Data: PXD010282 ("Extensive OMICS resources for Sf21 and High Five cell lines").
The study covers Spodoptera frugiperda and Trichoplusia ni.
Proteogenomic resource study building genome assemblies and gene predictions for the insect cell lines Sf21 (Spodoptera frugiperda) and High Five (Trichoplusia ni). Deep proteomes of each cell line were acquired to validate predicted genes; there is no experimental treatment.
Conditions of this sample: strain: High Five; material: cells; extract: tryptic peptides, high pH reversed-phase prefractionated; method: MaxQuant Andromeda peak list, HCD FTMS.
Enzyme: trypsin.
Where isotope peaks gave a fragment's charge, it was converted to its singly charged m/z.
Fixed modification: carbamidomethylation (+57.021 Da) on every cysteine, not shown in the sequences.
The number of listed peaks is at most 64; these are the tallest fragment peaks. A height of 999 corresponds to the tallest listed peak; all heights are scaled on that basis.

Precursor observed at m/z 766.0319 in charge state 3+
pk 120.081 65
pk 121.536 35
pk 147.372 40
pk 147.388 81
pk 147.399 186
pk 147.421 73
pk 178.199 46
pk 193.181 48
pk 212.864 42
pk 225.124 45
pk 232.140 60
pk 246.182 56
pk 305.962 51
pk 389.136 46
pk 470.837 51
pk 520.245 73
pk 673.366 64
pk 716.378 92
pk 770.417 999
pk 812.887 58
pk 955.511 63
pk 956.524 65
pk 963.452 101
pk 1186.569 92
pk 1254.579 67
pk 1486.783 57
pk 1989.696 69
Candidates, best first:
  RIAM[Oxidation]VESCFGSSGQPLAEQGR (probable)
Calculated monoisotopic mass: 2295.0736 Da
Precursor mass error: +0.1 ppm
Cleavages seen: 8 of 20
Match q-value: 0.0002
Explained peaks:
770.417 y7
963.452 b8
716.378 b6
1186.569 y12
1254.579 b11
120.081 imm. F
673.366 y6
955.511 y9
232.140 y2